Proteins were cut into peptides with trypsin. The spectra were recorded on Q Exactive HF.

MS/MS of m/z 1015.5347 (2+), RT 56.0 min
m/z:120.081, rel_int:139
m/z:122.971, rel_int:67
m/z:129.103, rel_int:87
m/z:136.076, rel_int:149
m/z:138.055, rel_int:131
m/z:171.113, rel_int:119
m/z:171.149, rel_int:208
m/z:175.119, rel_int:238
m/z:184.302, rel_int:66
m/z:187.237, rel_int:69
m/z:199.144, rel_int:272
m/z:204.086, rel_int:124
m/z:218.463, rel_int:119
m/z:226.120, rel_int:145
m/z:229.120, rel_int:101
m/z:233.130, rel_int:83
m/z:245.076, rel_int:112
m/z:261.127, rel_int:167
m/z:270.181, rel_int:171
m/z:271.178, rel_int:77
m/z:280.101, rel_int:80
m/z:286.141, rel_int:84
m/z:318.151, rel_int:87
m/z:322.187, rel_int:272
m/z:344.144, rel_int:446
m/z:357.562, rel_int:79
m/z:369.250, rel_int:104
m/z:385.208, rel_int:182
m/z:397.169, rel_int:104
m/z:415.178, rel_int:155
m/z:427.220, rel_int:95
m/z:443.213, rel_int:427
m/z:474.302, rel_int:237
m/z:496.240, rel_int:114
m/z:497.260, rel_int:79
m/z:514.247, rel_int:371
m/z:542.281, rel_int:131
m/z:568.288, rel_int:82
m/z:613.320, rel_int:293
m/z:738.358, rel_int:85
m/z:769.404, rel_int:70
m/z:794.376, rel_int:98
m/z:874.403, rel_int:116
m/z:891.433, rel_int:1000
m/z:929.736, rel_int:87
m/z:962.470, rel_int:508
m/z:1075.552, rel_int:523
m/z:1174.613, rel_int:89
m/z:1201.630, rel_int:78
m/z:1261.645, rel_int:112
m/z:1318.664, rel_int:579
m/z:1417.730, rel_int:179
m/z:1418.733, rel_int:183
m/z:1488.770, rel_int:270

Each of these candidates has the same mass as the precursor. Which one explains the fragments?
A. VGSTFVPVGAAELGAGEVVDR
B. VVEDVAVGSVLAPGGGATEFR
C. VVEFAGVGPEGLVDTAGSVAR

Answer B: VVEDVAVGSVLAPGGGATEFR. Matched b and y ions: 1 for A, 16 for B and 3 for C.

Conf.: 99%
What each peak is:
y1 +R 175.119
y2 +F 322.187
y8 794.376
y9 +P 891.433
y10 +A 962.470
y11 +L 1075.552
y12 +V 1174.613
y13 +S 1261.645
y14 +G 1318.664
y15 +V 1417.730
y16 +A 1488.770
b2 +VV 199.144
b4 +ED 443.213
b5 +V 542.281
b6 +A 613.320
b8 +VG 769.404
y9-NH3 874.403
a2 171.149
int VA 171.113
int APG 226.120
int VE 229.120
int ED 245.076
int VAV 270.181
int DVA 286.141
int VED 344.144
int DVAV 385.208
F immonium 120.081
y15 isotope 1418.733